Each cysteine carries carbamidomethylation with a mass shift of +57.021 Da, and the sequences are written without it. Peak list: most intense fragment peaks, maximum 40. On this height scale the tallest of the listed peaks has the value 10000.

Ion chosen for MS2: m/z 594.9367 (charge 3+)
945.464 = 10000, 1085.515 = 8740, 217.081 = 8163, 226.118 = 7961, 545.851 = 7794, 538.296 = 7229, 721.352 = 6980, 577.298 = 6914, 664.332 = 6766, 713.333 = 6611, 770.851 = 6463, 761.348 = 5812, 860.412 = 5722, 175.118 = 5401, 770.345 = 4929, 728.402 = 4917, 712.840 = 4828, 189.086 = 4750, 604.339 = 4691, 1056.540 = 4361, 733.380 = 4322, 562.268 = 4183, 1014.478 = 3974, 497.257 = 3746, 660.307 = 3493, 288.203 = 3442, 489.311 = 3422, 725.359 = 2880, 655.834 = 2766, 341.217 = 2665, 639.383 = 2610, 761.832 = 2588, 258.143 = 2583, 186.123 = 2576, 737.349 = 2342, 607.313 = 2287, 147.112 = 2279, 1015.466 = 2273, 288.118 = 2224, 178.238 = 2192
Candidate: GSVNGGKAS[+79.9663]PDESQTLR (0.99)
Modifications: phosphorylation on S9 | Share of listed intensity explained: 57% | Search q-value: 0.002 | From protein: Disks large-associated protein 1 (Dlgap1, Q9D415) | Position in protein: 161-177
Interpreted peaks: 175.118 (y1), 186.123 (y3-H2O++), 189.086 (ES-CO internal), 217.081 (ES internal), 226.118 (b3-H2O), 288.203 (y2), 604.339 (y5), 607.313 (y11-H3PO4++), 664.332 (y13-H3PO4++), 713.333 (y13++), 721.352 (y14-H3PO4++), 733.380 (y6), 761.348 (y14-H2O++), 761.832 (y14-NH3++), 770.345 (y14++), 770.851 (y14++ 13C), 945.464 (y8), 1014.478 (y9-H3PO4), 1085.515 (y10-H3PO4)

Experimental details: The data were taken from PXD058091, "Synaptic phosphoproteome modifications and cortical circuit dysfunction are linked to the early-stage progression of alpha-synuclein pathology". Derived from Mus musculus. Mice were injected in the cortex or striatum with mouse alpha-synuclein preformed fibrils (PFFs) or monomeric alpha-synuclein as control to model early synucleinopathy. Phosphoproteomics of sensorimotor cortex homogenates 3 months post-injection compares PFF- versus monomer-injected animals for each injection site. Sample details: strain: C57; material: sensorimotor cortex homogenate; treatment: alpha-synuclein preformed fibrils; time: 3 months post-injection; extract: phosphopeptide enrichment (PolyMAC). The digestion used trypsin. The measurements used Orbitrap Fusion Lumos as the mass spectrometer and HCD for fragmentation.